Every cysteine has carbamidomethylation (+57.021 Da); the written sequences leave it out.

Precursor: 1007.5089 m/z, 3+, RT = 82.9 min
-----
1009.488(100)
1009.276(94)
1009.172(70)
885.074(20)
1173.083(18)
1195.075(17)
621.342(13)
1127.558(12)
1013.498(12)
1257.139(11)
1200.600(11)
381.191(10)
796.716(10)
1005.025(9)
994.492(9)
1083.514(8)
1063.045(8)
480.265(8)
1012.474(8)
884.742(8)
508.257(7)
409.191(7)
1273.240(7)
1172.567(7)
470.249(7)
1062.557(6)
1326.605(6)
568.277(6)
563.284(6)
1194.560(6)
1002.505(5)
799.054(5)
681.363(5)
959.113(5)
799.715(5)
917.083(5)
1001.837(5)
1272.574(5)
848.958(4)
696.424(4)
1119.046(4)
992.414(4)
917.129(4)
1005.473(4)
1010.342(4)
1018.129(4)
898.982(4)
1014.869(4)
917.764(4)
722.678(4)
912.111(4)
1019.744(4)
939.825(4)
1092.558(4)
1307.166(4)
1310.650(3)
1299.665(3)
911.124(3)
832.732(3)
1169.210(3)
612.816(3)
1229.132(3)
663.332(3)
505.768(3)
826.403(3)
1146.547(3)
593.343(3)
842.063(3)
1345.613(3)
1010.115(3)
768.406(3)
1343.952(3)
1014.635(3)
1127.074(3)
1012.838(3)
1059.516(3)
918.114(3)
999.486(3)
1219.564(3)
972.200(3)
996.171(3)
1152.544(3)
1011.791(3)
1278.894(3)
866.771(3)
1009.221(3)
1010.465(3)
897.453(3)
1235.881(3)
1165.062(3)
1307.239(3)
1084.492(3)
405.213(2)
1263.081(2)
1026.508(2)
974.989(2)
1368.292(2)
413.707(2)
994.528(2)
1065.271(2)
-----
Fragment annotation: -
Sequences that fit: not identified

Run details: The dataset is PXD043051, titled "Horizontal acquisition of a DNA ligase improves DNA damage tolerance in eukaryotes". The material is from Adineta vaga. Recorded for this sample: material: whole animal soluble protein extract. The sample was digested using trypsin. MS/MS acquired on timsTOF Pro.